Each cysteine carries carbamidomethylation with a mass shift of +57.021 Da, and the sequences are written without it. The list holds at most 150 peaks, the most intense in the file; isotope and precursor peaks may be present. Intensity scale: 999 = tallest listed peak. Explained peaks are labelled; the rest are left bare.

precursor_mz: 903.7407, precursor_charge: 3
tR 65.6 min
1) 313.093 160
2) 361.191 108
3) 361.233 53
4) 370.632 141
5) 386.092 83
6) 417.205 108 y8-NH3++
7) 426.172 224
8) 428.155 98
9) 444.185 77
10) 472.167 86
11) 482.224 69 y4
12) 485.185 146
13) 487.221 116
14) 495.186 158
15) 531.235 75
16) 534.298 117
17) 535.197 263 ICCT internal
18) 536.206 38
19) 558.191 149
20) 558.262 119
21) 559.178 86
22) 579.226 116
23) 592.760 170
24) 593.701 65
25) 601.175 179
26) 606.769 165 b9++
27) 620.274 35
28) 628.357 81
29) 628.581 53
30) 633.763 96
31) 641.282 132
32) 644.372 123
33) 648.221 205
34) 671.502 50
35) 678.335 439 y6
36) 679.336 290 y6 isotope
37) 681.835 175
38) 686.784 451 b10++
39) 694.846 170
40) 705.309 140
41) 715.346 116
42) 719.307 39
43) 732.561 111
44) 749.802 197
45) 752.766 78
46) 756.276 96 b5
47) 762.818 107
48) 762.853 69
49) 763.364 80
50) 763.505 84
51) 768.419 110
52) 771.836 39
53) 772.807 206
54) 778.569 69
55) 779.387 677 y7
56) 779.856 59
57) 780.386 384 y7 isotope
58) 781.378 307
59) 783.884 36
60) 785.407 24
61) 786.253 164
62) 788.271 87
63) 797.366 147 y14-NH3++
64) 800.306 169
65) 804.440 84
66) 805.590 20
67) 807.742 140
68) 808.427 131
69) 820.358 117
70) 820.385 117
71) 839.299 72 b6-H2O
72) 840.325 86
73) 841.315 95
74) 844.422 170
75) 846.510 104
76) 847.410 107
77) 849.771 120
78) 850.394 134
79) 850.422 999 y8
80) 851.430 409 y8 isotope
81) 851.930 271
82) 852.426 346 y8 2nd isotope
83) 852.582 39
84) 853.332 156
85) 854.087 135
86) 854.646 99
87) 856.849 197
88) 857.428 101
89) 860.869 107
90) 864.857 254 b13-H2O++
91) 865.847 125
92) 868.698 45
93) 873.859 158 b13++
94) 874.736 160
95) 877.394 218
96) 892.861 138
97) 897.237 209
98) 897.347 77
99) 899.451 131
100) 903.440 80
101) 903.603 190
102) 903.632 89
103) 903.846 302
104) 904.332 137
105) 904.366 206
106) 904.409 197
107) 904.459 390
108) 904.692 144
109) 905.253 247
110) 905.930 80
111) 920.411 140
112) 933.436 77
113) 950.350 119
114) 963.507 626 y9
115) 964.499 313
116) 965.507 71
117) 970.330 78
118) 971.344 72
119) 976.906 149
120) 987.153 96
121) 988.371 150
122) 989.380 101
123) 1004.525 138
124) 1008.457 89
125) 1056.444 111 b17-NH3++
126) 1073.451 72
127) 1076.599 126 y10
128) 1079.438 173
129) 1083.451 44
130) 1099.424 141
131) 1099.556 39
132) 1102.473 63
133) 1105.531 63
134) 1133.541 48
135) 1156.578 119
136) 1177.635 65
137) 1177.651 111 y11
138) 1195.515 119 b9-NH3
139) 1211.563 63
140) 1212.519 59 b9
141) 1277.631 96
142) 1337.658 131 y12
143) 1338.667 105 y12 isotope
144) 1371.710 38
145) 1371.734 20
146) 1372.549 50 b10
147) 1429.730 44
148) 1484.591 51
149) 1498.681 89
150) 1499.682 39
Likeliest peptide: CTCYK(carb)TEIICCTLIATPVGYDK
Chance of being right: 0.35
Competing matches: none found

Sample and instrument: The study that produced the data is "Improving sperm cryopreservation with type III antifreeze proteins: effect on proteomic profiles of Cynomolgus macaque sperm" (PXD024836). Experimental condition: organism: Macaca fascicularis; material: sperm. Protease used: trypsin. Which instrument? timsTOF Pro.